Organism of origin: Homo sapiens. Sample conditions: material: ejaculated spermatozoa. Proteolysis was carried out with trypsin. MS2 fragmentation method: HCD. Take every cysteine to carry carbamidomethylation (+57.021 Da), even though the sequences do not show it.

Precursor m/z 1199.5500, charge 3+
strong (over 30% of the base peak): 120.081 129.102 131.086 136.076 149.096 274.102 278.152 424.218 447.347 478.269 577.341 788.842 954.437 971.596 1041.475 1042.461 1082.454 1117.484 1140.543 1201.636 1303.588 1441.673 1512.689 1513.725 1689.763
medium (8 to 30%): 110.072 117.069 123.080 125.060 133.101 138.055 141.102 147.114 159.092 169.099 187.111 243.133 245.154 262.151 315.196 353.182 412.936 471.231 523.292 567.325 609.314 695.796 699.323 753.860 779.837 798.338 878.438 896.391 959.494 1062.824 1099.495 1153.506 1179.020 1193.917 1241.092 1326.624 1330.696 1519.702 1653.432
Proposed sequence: GQERPDDFTASVSEGIMTYAN[+0.9840]SVVSDMMVSIMK
How sure: 98%
Chemical formula: C151H242N38O55S4
Mass error: +2.5 ppm
Bonds covered: 16 of 32
From protein: A-kinase anchor protein 3 (AKAP3, O75969)
Residues: 270-302
Organism: Homo sapiens
Order not shown by the fragments: G1-R4, P5-D7, F8-A10, S11-V12, S13-G15, M17-Y19, S22-V23, D26-M28, S30-I31
Fragment matches:
120.08,imm F
129.10,y1-H2O
136.08,imm Y
147.11,y1
274.10,int SEG
278.15,y2
471.23,b4
478.27,y4
577.34,y5
779.84,b15-H2O 2+
788.84,b15 2+
798.34,b7
954.44,y8
1041.48,y9
1099.50,b10-H2O
1117.48,b10
1140.54,y10
1303.59,b12
1326.62,y12
1441.67,y13
1512.69,y14
1689.76,b16